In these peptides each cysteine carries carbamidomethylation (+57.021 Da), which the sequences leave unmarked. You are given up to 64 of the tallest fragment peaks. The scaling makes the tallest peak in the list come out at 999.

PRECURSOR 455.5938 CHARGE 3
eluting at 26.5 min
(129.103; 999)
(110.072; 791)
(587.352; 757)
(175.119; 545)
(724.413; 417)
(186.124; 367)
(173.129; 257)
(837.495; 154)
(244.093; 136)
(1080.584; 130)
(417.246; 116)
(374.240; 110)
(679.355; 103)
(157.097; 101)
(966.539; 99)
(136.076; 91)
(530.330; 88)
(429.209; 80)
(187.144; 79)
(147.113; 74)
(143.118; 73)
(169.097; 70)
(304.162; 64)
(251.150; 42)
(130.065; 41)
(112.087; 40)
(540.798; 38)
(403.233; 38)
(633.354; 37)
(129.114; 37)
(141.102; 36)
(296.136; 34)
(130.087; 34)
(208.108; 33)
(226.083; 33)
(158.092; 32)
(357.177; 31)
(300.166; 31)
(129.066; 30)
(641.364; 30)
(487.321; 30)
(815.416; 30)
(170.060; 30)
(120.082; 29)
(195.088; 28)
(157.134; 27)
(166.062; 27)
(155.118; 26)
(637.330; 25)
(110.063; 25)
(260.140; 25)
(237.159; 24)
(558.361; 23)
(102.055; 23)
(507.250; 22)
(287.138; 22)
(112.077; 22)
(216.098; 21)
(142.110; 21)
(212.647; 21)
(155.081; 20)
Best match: VGKNELHGLLER [near certain, 99%]
Precursor mass error: +1.7 ppm | Bonds covered: 11 of 11 | Precursor neutral mass: 1363.760 Da | Residues the ladder does not order: none
Identified fragments:
(129.103; 999) = a2
(110.072; 791) = immonium H
(587.352; 757) = y5
(175.119; 545) = y1
(724.413; 417) = y6
(186.124; 367) = GK internal
(173.129; 257) = ?
(837.495; 154) = y7
(244.093; 136) = NE internal
(1080.584; 130) = y9
(417.246; 116) = y3
(374.240; 110) = ?
(679.355; 103) = ?
(157.097; 101) = b2
(966.539; 99) = y8
(136.076; 91) = ?
(530.330; 88) = y4
(429.209; 80) = GKNE internal
(187.144; 79) = ?
(147.113; 74) = ?
(143.118; 73) = ?
(169.097; 70) = ?
(304.162; 64) = y2
(251.150; 42) = LH internal
(130.065; 41) = ?
(112.087; 40) = immonium R-NH3
(540.798; 38) = y9++
(403.233; 38) = ?
(633.354; 37) = y11++
(129.114; 37) = immonium R
(141.102; 36) = ?
(296.136; 34) = ?
(130.087; 34) = ?
(208.108; 33) = ?
(226.083; 33) = NE-H2O internal
(158.092; 32) = y1-NH3
(357.177; 31) = NEL internal
(300.166; 31) = GKN internal
(129.066; 30) = ?
(641.364; 30) = b6
(487.321; 30) = ?
(815.416; 30) = ?
(170.060; 30) = ?
(120.082; 29) = ?
(195.088; 28) = HG internal
(157.134; 27) = ?
(166.062; 27) = ?
(155.118; 26) = ?
(637.330; 25) = ?
(110.063; 25) = ?
(260.140; 25) = ?
(237.159; 24) = ?
(558.361; 23) = ?
(102.055; 23) = immonium E
(507.250; 22) = ?
(287.138; 22) = y2-NH3
(112.077; 22) = ?
(216.098; 21) = NE-CO internal
(142.110; 21) = ?
(212.647; 21) = ?
(155.081; 20) = ?

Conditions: The biological material was derived from Microbacterium sp. Experimental condition: strain: HG3. The digest was prepared with trypsin. Analysis was carried out on Q Exactive HF.